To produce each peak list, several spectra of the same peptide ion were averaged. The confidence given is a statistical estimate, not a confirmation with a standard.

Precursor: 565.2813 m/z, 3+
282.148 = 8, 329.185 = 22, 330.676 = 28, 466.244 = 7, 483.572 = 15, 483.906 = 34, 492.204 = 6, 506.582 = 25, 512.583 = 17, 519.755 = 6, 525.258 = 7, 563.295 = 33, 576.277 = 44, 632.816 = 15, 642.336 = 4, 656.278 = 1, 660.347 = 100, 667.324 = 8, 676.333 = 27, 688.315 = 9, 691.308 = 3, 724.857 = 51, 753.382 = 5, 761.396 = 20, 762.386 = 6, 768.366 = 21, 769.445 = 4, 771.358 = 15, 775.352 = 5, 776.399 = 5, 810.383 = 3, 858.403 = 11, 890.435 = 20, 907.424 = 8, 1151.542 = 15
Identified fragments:
329.185: y3 +PGR
466.244: y4 +H
563.295: y5 +P
282.148: y5 2+
660.347: y6 +P
330.676: y6 2+
761.396: y7 +T
890.435: y8 +E
1151.542: y11 +GGF
576.277: y11 2+
632.816: y12 2+ +L
676.333: y13 2+ +S
724.857: y14 2+ +P
483.572: y14 3+
768.366: y15 2+ +S
512.583: y15 3+
667.324: y13-H2O 2+
525.258: b6-H2O
Call: ASSPSLGGFETPPHPGR [99%]
Modifications: none
Elemental formula: C74H112N22O24
Calculated monoisotopic mass: 1692.8220 Da
Backbone bonds with an ion: 11 of 16

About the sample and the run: The biological source of the sample is Zea mays. Dissociation method: CID.